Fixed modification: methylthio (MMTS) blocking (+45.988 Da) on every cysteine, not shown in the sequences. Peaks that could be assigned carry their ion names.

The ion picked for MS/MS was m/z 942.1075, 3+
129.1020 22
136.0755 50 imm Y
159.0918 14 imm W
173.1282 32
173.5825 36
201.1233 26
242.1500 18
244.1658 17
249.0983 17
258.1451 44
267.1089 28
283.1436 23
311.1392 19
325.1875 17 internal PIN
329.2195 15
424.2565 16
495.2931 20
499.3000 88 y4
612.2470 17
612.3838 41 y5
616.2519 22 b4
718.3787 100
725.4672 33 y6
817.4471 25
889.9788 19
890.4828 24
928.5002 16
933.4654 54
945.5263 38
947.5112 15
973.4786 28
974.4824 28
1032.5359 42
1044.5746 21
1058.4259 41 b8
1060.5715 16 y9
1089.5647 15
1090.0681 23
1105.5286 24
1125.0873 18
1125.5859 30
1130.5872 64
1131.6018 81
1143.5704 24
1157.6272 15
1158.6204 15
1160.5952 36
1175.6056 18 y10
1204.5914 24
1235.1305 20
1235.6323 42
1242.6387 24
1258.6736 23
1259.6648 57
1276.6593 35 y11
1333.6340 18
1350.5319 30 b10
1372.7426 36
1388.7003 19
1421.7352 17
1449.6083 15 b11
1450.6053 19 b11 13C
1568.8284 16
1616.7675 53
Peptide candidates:
1. HWEYPSEEYEVVTDDGYILPINR - 90%
Modifications: none
Calculated monoisotopic mass: 2823.3028 Da
Precursor mass error: -0.7 ppm
Share of listed intensity explained: 23%
Backbone bonds with an ion: 10 of 22
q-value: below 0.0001
Residues the ladder does not order: H1-Y4, P5-E8, Y9-E10, D15-Y17, P20-R23

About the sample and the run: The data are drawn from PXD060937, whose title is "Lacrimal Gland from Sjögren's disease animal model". The sample derives from Mus musculus. Experimental condition: material: lacrimal gland; strain: NOR/LtJ (NOD-derived); health: Sjögren's disease model (dry eye); time: 38 weeks of age; extract: urea lysate, S-Trap tryptic digest. The protein sample was treated with trypsin for digestion. Run on Orbitrap Fusion ETD, fragmented with HCD.